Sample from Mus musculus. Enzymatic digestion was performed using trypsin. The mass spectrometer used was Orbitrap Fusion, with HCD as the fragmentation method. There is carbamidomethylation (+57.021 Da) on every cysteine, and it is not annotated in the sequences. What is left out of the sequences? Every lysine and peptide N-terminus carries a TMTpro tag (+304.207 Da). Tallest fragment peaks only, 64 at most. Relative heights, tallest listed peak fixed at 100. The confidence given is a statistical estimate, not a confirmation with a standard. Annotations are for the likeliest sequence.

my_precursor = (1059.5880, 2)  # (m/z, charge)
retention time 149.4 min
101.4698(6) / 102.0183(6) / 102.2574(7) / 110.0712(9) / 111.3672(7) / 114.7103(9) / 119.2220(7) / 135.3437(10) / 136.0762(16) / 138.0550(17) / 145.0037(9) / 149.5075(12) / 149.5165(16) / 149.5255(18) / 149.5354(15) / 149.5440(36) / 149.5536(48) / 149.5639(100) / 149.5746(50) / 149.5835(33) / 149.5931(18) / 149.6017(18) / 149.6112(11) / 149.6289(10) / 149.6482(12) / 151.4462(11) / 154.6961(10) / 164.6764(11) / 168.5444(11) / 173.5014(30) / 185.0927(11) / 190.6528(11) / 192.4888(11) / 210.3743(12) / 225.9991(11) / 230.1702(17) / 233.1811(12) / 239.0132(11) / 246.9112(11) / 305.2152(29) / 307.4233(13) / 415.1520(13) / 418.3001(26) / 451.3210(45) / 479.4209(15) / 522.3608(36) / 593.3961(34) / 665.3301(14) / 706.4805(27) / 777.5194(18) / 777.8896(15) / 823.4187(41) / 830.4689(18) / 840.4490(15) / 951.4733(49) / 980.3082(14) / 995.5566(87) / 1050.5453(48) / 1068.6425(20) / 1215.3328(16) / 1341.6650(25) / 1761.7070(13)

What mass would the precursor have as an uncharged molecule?
Take the m/z, subtract 1.00728, multiply what remains by 2, and you get 2117.161 Da.

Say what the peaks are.
451.3210 y1+ +K | 522.3608 y2+ +A | 593.3961 y3+ +A | 706.4805 y4+ +I | 777.5194 y5+ +A | 1068.6425 y7+ +YQ | 823.4187 b5+ | 951.4733 b6+ +Q | 1050.5453 b7+ +V | 1341.6650 b9+ +YQ | 136.0762 imm(Y) | 305.2152 cleaved tag

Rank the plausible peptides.
NSTTDQVYQAIAAK
Est. probability: 0.99

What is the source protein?
Sorting nexin-27 (Snx27, Q3UHD6), residues 292 to 305.

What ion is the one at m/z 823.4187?
m/z 823.4187: b5+, the first 5 residues (NSTTD), charge 1+.

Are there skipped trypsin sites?
No missed sites.